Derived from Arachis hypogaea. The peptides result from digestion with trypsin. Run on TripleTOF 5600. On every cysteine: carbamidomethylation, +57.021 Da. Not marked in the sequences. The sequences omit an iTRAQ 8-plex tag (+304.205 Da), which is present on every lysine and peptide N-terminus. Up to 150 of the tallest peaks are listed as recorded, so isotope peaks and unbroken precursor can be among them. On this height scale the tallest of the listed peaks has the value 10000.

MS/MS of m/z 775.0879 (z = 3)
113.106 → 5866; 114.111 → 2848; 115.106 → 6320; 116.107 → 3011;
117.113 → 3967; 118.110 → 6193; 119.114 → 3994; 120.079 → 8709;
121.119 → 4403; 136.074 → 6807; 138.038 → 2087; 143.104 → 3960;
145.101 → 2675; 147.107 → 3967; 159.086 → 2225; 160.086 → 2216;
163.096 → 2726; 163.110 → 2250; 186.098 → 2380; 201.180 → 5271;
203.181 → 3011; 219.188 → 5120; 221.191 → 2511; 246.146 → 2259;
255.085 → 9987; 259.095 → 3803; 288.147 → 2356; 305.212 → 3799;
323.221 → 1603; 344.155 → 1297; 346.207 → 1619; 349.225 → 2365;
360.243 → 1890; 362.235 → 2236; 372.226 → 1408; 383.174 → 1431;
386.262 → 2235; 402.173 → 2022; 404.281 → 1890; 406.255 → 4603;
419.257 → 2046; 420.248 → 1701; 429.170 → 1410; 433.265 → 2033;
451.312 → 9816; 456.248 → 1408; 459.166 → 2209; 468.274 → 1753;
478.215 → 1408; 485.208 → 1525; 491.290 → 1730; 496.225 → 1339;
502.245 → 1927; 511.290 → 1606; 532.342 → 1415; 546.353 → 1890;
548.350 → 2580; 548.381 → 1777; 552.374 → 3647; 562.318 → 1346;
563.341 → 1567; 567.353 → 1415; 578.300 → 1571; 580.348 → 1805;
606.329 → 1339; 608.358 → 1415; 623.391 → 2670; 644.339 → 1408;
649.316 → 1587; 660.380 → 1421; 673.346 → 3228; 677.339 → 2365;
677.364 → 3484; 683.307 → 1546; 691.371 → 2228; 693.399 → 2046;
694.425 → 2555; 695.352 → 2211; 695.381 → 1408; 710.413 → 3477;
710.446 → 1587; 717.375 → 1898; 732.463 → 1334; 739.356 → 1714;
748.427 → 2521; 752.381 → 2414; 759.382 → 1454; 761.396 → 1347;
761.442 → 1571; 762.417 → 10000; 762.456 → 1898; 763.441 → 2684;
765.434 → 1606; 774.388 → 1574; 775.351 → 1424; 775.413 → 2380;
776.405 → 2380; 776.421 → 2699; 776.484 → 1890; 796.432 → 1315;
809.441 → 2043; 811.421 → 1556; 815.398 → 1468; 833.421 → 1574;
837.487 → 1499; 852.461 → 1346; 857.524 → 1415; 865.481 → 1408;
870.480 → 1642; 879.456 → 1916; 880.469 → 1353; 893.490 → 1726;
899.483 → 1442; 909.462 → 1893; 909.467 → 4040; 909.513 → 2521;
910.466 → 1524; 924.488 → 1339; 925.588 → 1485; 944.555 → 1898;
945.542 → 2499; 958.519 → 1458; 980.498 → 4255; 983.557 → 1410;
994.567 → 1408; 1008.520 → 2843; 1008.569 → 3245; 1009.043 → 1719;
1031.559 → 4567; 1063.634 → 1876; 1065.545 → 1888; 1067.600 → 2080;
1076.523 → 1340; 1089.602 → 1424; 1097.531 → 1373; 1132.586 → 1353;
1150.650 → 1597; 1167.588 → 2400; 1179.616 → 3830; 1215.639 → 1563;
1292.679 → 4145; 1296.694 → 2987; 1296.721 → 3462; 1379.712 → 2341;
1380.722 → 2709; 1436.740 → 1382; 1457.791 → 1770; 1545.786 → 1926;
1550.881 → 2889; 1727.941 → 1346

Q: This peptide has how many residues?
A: Peptide length = 17 residues.

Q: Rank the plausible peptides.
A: TPMGAFVGNLSSFSATK
Conf.: very high, 99%

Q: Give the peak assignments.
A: y1 at 451.312 | y2 at 552.374 | y3 at 623.391 | y4 at 710.446 | y7 at 1031.559 | b1 at 406.255 | b4 at 691.371 | b5 at 762.417 | b6 at 909.467 | b7 at 1008.569 | b8 at 1065.545 | b9 at 1179.616 | b10 at 1292.679 | b11 at 1379.712 | y4-NH3 at 693.399 | y5-H2O++ at 420.248 | b4-H2O at 673.346 | cleaved tag at 305.212 | tag reporter at 113.106 | tag reporter at 114.111 | tag reporter at 115.106 | tag reporter at 116.107 | tag reporter at 117.113 | tag reporter at 118.110 | tag reporter at 119.114 | tag reporter at 121.119 | b6 isotope at 910.466 | b11 isotope at 1380.722